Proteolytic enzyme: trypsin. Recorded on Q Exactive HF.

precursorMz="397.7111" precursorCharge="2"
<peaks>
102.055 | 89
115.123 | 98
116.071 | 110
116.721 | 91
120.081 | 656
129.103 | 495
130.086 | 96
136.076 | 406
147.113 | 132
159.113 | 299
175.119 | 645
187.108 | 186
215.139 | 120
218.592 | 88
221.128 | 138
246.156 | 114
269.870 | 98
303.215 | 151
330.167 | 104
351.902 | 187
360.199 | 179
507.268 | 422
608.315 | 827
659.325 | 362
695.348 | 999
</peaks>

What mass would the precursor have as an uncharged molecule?
Take the m/z, subtract 1.00728, multiply what remains by 2, and you get 793.408 Da.

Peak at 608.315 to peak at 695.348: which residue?
Subtraction gives 87.033, which matches the residue mass of serine (S) (87.032).

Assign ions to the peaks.
120.081 (F immonium), 159.113 (a2), 175.119 (y1), 187.108 (b2), 246.156 (y2), 360.199 (y3), 507.268 (y4), 608.315 (y5), 695.348 (y6)

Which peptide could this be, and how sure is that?
VSTFNAR - 0.99

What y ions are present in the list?
y1, y2, y3, y4, y5 and y6.

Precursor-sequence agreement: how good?
The calculated m/z equals 397.7114; accordingly, the error equals -0.8 ppm.

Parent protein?
Matrilin-3 (MATN3, A0A2B4SV97), residues 162 to 168.